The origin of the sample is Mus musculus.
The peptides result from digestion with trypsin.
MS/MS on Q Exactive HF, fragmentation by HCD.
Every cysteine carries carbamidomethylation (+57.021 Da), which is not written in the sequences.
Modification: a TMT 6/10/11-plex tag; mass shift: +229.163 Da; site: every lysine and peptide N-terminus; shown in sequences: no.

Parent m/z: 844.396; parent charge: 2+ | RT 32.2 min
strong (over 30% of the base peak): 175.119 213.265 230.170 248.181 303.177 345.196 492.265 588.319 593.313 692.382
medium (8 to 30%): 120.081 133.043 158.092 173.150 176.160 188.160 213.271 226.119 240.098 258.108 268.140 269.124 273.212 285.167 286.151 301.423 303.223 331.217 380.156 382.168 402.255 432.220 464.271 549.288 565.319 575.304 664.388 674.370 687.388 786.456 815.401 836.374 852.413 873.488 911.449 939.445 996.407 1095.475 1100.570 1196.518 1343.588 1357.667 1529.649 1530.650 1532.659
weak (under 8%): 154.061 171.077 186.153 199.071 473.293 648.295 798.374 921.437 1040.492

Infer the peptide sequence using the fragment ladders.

The precursor is at m/z 844.396, its charge is 2+, and its neutral mass is 1686.777 Da.

y series (read from the C-terminus; start 19.018, water plus a proton):
y1 175.119: +156.101 = R
y2 303.177: +128.058 = Q
y3 432.220: +129.043 = E
y5 648.295: +216.075 = tentatively D + T, or E + S, order unknown
y7 836.374: +188.079 = tentatively G + M, or S + T, order unknown
y8 996.407: +160.033 = C(+57.02)
y9 1095.475: +99.068 = V
y10 1196.518: +101.043 = T
y11 1343.588: +147.070 = F
From the last y ion to the intact peptide (MH+): 344.20 = D with the terminal +229.16

b series, N-terminal residue first, counted from a proton (1.007):
b1 345.196: +344.189 = D with the terminal +229.16
b2 492.265: +147.069 = F
b3 593.313: +101.048 = T
b4 692.382: +99.069 = V
b5 852.413: +160.031 = C(+57.02)
b6 939.445: +87.032 = S
b7 1040.492: +101.047 = T

Combined: DFTVCST<gap 216.075>EQR. These steps give only the mass of each gap.

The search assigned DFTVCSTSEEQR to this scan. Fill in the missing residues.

216.075 Da is SE, whose residues add up to 216.075.
Peptide mass: 1686.772 Da (calculated).

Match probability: 0.99
Fragment ions:
* 175.12 = y1 +R
* 303.18 = y2 +Q
* 432.22 = y3 +E
* 648.30 = y5 +SE
* 836.37 = y7 +ST
* 996.41 = y8 +C
* 1095.48 = y9 +V
* 1196.52 = y10 +T
* 1343.59 = y11 +F
* 345.20 = b1 +D
* 492.27 = b2 +F
* 593.31 = b3 +T
* 692.38 = b4 +V
* 852.41 = b5 +C
* 939.45 = b6 +S
* 1040.49 = b7 +T
* 158.09 = y1-NH3
* 285.17 = y2-H2O
* 286.15 = y2-NH3
* 575.30 = b3-H2O
* 674.37 = b4-H2O
* 921.44 = b6-H2O
* 464.27 = a2
* 565.32 = a3
* 664.39 = a4
* 911.45 = a6
* 240.10 = int EQ-H2O
* 258.11 = int EQ
* 120.08 = imm F
* 133.04 = imm C(cam)
* 230.17 = cleaved tag